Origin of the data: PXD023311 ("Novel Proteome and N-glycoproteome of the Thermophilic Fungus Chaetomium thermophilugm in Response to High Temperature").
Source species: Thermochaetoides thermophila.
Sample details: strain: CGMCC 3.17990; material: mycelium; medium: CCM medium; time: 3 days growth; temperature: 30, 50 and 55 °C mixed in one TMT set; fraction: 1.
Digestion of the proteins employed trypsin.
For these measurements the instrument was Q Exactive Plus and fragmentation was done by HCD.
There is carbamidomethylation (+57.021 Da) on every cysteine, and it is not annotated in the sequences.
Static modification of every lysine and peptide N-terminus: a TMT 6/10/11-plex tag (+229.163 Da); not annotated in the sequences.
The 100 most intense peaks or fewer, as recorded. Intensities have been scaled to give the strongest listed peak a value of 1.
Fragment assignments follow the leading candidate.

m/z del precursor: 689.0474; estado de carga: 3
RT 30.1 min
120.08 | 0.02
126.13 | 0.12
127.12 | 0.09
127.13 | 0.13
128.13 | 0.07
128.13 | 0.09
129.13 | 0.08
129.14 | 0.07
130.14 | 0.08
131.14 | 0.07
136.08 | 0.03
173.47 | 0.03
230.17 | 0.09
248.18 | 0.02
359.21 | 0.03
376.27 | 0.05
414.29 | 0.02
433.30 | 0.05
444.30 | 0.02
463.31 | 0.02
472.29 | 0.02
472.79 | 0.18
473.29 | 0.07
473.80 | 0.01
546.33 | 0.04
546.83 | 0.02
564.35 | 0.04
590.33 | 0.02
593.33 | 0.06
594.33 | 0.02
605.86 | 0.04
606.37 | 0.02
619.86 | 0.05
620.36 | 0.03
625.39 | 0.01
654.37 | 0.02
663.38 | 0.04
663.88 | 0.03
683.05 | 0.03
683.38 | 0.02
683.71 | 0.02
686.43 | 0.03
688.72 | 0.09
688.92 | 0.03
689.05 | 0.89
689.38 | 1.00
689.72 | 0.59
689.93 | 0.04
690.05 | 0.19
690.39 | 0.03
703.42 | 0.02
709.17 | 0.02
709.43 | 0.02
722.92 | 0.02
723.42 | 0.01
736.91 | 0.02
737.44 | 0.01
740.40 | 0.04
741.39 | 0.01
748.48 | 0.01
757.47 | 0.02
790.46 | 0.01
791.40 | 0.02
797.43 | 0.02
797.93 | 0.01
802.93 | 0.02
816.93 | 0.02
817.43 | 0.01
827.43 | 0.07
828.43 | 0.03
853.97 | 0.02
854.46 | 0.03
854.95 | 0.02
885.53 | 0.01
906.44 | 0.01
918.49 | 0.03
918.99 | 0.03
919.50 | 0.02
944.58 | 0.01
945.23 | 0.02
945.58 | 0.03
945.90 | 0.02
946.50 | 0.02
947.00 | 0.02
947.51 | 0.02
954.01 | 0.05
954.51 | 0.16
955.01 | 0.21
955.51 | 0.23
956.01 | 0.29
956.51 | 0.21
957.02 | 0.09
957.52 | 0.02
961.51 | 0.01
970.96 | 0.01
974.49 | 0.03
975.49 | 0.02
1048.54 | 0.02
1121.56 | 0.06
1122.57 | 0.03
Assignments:
ion	m/z
imm F	120.08
tag reporter	126.13
tag reporter	127.12
tag reporter	127.13
tag reporter	128.13
tag reporter	128.13
tag reporter	129.13
tag reporter	129.14
tag reporter	130.14
tag reporter	131.14
whole tag	230.17
b1	359.21
y1	376.27
y2	433.30
a2	444.30
b2	472.29
b4^2	472.79
b4^2 isotope	473.29
b4^2 2nd isotope	473.80
b5^2	546.33
b5^2 isotope	546.83
y3	593.33
y3 isotope	594.33
b6^2	619.86
internal KDF	620.36
b7-H2O^2	654.37
b7^2	663.38
b7^2 isotope	663.88
precursor-H2O^3	683.05
precursor-H2O^3 isotope	683.38
precursor-H2O^3 2nd isotope	683.71
precursor^3	689.05
precursor^3 isotope	689.38
precursor^3 2nd isotope	689.72
precursor^3 3rd isotope	690.05
b8^2	736.91
y4	740.40
y9^2	797.43
y9^2 isotope	797.93
b9^2	816.93
b9^2 isotope	817.43
y5	827.43
y5 isotope	828.43
y10^2	853.97
y10^2 isotope	854.46
b4	944.58
y6	974.49
y6 isotope	975.49
y7	1121.56
y7 isotope	1122.57
Sequence: EIKDFFSFCGK
Reliability: very strong
Molecular formula: C88[13C]12H152N17[15N]3O24S
Matched intensity: 68%
Bond coverage: 9 of 10
Protein's organism: Chaetomium thermophilum
Precursor neutral mass: 2064.120 Da
Order not fixed by the main ion series: K3-D4